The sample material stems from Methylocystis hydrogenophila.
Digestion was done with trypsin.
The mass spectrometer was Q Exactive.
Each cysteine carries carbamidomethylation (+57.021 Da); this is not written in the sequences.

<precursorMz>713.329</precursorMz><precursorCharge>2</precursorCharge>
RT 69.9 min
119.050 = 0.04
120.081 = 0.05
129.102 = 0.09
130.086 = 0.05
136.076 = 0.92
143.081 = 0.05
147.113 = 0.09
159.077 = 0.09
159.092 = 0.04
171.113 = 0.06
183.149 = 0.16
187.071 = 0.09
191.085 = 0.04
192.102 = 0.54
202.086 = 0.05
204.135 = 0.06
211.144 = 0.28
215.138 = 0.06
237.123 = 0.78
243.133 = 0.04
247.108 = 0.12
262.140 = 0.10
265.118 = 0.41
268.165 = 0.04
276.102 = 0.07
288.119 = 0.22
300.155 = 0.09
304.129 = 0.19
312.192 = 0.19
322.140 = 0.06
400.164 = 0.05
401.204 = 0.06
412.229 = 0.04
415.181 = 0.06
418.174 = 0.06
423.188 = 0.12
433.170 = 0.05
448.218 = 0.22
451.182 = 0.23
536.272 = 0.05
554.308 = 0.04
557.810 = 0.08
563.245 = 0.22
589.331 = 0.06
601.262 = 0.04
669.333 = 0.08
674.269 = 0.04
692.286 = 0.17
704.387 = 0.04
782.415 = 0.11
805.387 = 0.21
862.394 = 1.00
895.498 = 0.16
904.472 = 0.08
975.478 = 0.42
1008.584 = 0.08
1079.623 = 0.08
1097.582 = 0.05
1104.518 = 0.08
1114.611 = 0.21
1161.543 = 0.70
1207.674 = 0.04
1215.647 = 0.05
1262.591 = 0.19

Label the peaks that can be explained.
* 147.113 = y(1)+ +K
* 862.394 = y(7)+
* 975.478 = y(8)+ +I
* 1104.518 = y(9)+ +E
* 1161.543 = y(10)+ +G
* 1262.591 = y(11)+ +T
* 265.118 = b(2)+ +YT
* 322.140 = b(3)+ +G
* 451.182 = b(4)+ +E
* 129.102 = y(1)-H2O+
* 130.086 = y(1)-NH3+
* 423.188 = y(7)-NH3++
* 247.108 = b(2)-H2O+
* 304.129 = b(3)-H2O+
* 433.170 = b(4)-H2O+
* 237.123 = a(2)+
* 159.077 = int(TG)
* 171.113 = int(IG)
* 187.071 = int(GE)
* 215.138 = int(EI-CO)
* 243.133 = int(EI)
* 288.119 = int(TGE)
* 300.155 = int(GEI)
* 401.204 = int(TGEI)
* 136.076 = immonium Y
* 159.092 = immonium W

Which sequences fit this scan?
{"YTGEIGVEDWEK": "99%"}

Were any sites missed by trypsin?
Zero.